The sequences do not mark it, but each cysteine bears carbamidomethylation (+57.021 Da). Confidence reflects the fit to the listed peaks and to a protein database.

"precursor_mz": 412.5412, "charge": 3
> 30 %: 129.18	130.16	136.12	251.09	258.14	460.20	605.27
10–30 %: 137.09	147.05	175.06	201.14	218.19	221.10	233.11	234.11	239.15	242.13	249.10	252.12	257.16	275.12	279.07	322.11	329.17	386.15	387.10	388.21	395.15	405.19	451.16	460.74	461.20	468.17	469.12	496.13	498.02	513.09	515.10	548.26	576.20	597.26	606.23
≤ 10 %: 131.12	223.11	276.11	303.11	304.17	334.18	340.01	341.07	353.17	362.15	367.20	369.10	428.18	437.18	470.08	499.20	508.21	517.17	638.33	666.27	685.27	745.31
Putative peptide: M[Oxidation]THLADYLQK
P(correct): 0.99
Alternative assignments: none
PTMs: oxidation on M1
Elemental formula: C54H86N14O17S
Calculated monoisotopic mass: 1234.6016 Da
Error: +0.1 ppm
Matched intensity: 29%
Backbone bonds with an ion: 7 of 9
Protein: Glycoside hydrolase, family 57 (Tery_0045, Q11AB3)
Position in protein: 384-393
Neutral mass: 1234.602 Da
Order not fixed by the main ion series: M1-T2, L4-A5
Ions assigned: [(129.18, "y1-18"), (136.12, "immonium Y"), (147.05, "y1"), (221.10, "a2"), (249.10, "b2"), (257.16, "y2-18"), (258.14, "y2-17"), (275.12, "y2"), (386.15, "b3"), (388.21, "y3"), (666.27, "y5"), (685.27, "b6")]

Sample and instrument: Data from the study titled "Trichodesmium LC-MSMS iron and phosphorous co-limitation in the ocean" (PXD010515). The specimen is from Trichodesmium erythraeum IMS101. The proteins underwent trypsin digestion. Mass spectrometer used: Orbitrap Fusion. Fragments were measured at unit resolution, so match them within 0.5 m/z.